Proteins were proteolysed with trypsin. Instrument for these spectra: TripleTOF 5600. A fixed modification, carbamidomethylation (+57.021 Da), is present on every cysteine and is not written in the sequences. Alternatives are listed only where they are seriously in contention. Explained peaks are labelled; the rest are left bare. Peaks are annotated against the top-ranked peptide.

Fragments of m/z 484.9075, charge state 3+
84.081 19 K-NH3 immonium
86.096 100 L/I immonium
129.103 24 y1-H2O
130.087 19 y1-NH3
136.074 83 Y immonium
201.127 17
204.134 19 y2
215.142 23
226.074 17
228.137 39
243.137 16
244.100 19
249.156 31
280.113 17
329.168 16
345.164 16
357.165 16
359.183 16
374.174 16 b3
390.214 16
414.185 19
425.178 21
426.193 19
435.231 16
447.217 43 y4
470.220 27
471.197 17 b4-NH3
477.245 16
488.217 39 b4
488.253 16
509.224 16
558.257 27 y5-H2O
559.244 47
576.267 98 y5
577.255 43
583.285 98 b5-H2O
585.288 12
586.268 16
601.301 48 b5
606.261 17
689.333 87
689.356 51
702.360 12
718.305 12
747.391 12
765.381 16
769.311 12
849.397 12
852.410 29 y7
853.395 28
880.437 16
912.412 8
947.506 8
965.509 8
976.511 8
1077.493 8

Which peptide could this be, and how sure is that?
EMLNLYIENEGK
Estimated probability: 0.99

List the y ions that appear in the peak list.
y2, y4, y5 and y7.

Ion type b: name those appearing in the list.
b3, b4 and b5.

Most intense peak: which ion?
The peak at m/z 86.096 comes from L/I immonium, that is, the immonium ion of leucine or isoleucine.